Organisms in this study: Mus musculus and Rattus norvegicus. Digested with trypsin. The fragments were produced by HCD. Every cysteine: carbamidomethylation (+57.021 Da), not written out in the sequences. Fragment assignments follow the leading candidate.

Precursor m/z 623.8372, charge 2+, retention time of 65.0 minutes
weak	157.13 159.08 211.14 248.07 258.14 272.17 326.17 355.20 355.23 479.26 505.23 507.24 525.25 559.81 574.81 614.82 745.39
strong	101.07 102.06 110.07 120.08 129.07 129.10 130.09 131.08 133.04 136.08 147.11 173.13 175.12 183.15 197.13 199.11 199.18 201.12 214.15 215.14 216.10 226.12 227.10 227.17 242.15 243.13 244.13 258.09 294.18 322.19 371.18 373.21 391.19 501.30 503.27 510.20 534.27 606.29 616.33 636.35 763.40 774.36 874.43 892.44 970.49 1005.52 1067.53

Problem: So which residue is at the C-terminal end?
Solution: K (lysine).

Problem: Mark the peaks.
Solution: a2 101.07, imm. E 102.06, imm. F 120.08, b2 129.07, y1-H2O 129.10, y1-NH3 130.09, y1 147.11, PE-CO internal 199.11, IL-CO internal 199.18, a3 214.15, LE-CO internal 215.14, PE internal 227.10, IL internal 227.17, b3 242.15, LE internal 243.13, DK internal 244.13, y2-H2O 258.14, y3-H2O 355.20, b4 355.23, y3 373.21, FDK internal 391.19, y4 501.30, y8^2 503.27, LEFD internal 505.23, y9^2 559.81, y5 616.33, y6-H2O 745.39, y6 763.40, y7-H2O 874.43, y7 892.44, y8 1005.52

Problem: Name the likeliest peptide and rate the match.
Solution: GAILEFDKPEK - very high

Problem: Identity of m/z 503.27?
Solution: The signal at m/z 503.27 corresponds to y8^2, namely the last 8 residues (LEFDKPEK), charge 2+.

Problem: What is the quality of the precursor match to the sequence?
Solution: A theoretical m/z of 623.8375 puts the error at -0.5 ppm.

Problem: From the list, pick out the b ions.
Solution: b2, b3 and b4.